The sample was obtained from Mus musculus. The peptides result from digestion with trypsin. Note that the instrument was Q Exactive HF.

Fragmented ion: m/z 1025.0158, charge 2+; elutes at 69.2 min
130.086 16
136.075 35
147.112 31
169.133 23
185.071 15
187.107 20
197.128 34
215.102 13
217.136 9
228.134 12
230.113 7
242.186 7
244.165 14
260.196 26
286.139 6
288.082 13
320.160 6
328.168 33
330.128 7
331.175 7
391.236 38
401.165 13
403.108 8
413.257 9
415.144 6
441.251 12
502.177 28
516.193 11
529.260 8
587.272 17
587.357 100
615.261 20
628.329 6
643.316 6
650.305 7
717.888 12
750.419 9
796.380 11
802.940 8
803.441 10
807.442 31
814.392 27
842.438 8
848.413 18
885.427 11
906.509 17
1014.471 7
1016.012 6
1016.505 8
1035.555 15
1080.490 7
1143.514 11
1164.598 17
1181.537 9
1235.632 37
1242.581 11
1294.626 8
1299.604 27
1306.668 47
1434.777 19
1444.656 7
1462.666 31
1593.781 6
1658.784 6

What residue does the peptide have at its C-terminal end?
Residue: lysine (K).

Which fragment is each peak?
  147.11 y1+ +K
  260.20 y2+ +I
  391.24 y3+ +M
  587.36 y5+ +PV
  750.42 y6+ +Y
  807.44 y7+ +G
  906.51 y8+ +V
  1035.56 y9+ +E
  1164.60 y10+ +E
  1235.63 y11+ +A
  1306.67 y12+ +A
  717.89 y13++ +K
  802.94 y15++ +GL
  215.10 b2+ +DV
  330.13 b3+ +D
  502.18 b5+ +DG
  615.26 b6+ +L
  814.39 b8+ +KA
  885.43 b9+ +A
  1014.47 b10+ +E
  1143.51 b11+ +E
  1242.58 b12+ +V
  1299.60 b13+ +G
  650.31 b13++
  1462.67 b14+ +Y
  1658.78 b16+ +PV
  130.09 y1-NH3+
  242.19 y2-H2O+
  796.38 b8-H2O+
  1444.66 b14-H2O+
  187.11 a2+
  1016.01 precursor-H2O++
  1016.51 precursor-NH3++
  169.13 internal-PV-CO
  197.13 internal-PV
  286.14 internal-DGL
  288.08 internal-DDG
  320.16 internal-VGY
  328.17 internal-PVM
  401.17 internal-DDGL
  441.25 internal-PVMI
  136.08 immonium Y
  803.44 y15++ 13C

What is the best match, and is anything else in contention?
1. DVDDGLKAAEEVGYPVMIK [0.99]

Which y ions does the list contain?
y1, y2, y3, y5, y6, y7, y8, y9, y10, y11, y12, y13 and y15.

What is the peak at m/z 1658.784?
The peak at m/z 1658.784 belongs to b16+, i.e. the first 16 residues (DVDDGLKAAEEVGYPV), charge 1+.

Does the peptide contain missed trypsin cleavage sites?
1 missed, following K7.